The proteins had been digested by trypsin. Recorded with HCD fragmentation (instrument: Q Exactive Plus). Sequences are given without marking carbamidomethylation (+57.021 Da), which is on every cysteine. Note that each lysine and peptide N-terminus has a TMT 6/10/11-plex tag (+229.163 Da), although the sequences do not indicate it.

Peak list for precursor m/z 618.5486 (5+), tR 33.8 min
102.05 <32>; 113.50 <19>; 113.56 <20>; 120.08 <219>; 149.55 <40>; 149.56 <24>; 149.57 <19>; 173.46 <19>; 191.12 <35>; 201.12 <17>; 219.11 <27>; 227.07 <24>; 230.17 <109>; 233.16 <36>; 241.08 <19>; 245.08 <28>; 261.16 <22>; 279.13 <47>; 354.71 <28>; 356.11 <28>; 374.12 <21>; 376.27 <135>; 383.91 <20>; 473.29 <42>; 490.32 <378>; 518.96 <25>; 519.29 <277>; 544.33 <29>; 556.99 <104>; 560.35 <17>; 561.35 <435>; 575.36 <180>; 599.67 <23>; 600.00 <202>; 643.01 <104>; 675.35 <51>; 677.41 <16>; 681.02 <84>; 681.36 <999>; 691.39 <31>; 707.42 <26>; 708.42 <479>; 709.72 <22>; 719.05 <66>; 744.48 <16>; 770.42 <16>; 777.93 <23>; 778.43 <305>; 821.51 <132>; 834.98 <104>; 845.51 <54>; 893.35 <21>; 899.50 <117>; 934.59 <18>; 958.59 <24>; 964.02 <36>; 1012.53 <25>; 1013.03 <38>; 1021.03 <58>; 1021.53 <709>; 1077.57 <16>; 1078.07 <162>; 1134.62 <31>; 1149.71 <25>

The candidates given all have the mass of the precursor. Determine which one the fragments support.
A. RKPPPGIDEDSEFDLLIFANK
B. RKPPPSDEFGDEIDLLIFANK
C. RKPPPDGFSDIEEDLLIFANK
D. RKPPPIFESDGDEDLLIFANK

C = RKPPPDGFSDIEEDLLIFANK. Compare the matched b and y ions: 14 for A, 14 for B, 24 for C and 16 for D.

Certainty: very strong, 99%
What each peak is:
- imm. E, 102.05
- imm. F, 120.08
- internal-FA-28, 191.12
- internal-FA, 219.11
- internal-ED-18, 227.07
- cleaved tag, 230.17
- internal-IF-28, 233.16
- internal-ED, 245.08
- internal-IF, 261.16
- y4^2+, 354.71
- internal-EED-18, 356.11
- internal-EED, 374.12
- y1, 376.27
- b6^3+, 383.91
- y2-17, 473.29
- y2, 490.32
- b10^3+, 519.29
- y3-17, 544.33
- b11^3+, 556.99
- y3, 561.35
- b6^2+, 575.36
- b12^3+, 600.00
- b13^3+, 643.01
- b8^2+, 677.41
- b14^3+, 681.36
- y4-17, 691.39
- y4, 708.42
- b15^3+, 719.05
- b10^2+, 778.43
- y5, 821.51
- b11^2+, 834.98
- b12^2+, 899.50
- y6, 934.59
- b13^2+, 964.02
- b14-18^2+, 1012.53
- b14-17^2+, 1013.03
- b14^2+, 1021.53
- b15^2+, 1078.07
- b16^2+, 1134.62
- b6, 1149.71